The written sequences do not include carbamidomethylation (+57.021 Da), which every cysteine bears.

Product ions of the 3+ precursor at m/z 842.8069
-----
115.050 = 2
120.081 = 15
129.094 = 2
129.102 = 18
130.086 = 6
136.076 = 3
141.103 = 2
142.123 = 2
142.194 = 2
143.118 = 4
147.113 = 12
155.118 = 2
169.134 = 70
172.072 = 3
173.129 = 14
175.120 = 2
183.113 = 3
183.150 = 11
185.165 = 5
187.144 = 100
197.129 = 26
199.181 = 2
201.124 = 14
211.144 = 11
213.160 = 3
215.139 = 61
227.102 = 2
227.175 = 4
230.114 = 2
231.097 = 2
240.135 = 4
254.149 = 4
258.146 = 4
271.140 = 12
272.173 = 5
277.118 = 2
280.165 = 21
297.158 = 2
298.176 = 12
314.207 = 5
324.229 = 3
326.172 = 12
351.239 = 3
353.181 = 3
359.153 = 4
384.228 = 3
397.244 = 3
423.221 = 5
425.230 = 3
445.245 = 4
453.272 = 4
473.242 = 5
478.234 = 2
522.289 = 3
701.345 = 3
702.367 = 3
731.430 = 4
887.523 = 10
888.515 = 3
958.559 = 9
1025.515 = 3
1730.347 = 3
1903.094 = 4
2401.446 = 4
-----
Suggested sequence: PVTVSEPLLEKDFLAGVTQELIK
Certainty: 0.90
Modifications: none | Formula: C116H192N26O36 | Calculated mass: 2525.3993 Da | Matched intensity: 67% | From protein: DNA repair protein RAD52 homolog (RAD52, P43351) | Residues: 301-323 | Precursor neutral mass: 2525.399 Da | Residues the ladder does not order: P1-V2, S5-L14, G16-V17, T18-E20
Peak identities:
-----
115.050 = 2 = ?
120.081 = 15 = imm. F
129.094 = 2 = ?
129.102 = 18 = y(1)-18
130.086 = 6 = y(1)-17
136.076 = 3 = ?
141.103 = 2 = ?
142.123 = 2 = ?
142.194 = 2 = ?
143.118 = 4 = ?
147.113 = 12 = y(1)
155.118 = 2 = ?
169.134 = 70 = a(2)
172.072 = 3 = ?
173.129 = 14 = internal VT-28
175.120 = 2 = ?
183.113 = 3 = internal VT-18
183.150 = 11 = internal PL-28
185.165 = 5 = ?
187.144 = 100 = y(3)^2
197.129 = 26 = b(2)
199.181 = 2 = internal LL-28
201.124 = 14 = internal VT
211.144 = 11 = internal PL
213.160 = 3 = ?
215.139 = 61 = ?
227.102 = 2 = internal EP
227.175 = 4 = internal LL
230.114 = 2 = internal TQ
231.097 = 2 = ?
240.135 = 4 = internal EK-18
254.149 = 4 = ?
258.146 = 4 = internal EK
271.140 = 12 = ?
272.173 = 5 = ?
277.118 = 2 = ?
280.165 = 21 = b(3)-18
297.158 = 2 = ?
298.176 = 12 = b(3)
314.207 = 5 = ?
324.229 = 3 = internal PLL
326.172 = 12 = ?
351.239 = 3 = ?
353.181 = 3 = ?
359.153 = 4 = ?
384.228 = 3 = ?
397.244 = 3 = b(4)
423.221 = 5 = ?
425.230 = 3 = ?
445.245 = 4 = ?
453.272 = 4 = internal EPLL
473.242 = 5 = ?
478.234 = 2 = ?
522.289 = 3 = ?
701.345 = 3 = ?
702.367 = 3 = ?
731.430 = 4 = y(6)
887.523 = 10 = y(8)
888.515 = 3 = ?
958.559 = 9 = y(9)
1025.515 = 3 = ?
1730.347 = 3 = ?
1903.094 = 4 = ?
2401.446 = 4 = ?
-----

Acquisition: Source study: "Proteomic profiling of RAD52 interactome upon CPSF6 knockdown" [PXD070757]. Sample from Homo sapiens. Sample conditions: strain: HEK293T; material: cells; treatment: RAD52-FLAG bait; extract: anti-FLAG immunoprecipitation. Peptides were generated by digestion with trypsin. Spectra were recorded on Q Exactive using HCD fragmentation.